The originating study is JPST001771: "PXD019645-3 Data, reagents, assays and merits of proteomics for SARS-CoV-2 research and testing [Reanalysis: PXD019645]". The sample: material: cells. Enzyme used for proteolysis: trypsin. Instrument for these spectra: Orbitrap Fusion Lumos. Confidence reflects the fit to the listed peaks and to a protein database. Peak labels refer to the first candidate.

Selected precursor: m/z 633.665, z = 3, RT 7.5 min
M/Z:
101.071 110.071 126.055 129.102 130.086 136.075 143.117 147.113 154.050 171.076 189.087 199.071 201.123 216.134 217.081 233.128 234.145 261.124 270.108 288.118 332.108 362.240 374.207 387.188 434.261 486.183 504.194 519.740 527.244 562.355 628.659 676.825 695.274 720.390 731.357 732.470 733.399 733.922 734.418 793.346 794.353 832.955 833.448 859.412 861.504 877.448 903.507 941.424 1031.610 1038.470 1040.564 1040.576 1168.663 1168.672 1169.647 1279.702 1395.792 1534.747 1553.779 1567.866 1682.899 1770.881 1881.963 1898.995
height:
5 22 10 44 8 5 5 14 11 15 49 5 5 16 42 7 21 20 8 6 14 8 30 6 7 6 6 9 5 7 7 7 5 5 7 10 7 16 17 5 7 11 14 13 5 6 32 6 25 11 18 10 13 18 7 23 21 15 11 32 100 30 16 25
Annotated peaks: 147.113: y1 +K; 362.240: y3 +SK; 562.355: y5 +SI; 732.470: y7 +GL; 861.504: y8 +E; 1031.610: y10 +GL; 1168.672: y11 +H; 1395.792: y13 +VQ; 733.922: y14++ +A; 1567.866: y15 +T; 1682.899: y16 +D; 217.081: b2 +SE; 332.108: b3 +D; 504.194: b5 +TA; 1038.470: b10; 519.740: b10++; 129.102: y1-H2O; 130.086: y1-NH3; 1279.702: y12-NH3; 832.955: y16-H2O++; 833.448: y16-NH3++; 199.071: b2-H2O; 486.183: b5-H2O; 189.087: a2; 201.123: int(LS); 216.134: int(SK); 270.108: int(DTA-H2O); 288.118: int(DTA); 387.188: int(DTAV); 101.071: Q immonium; 110.071: H immonium; 734.418: y14++ 13C
Ranking: {"SEDTAVQHGLEGLSISKK": 0.98}
Theoretical neutral mass: 1897.9745 Da
Cleavages seen: 11 of 17
Order taken from the database: S1-E2, V6-Q7, G9-L10, G12-L13, S14-I15, S16-K17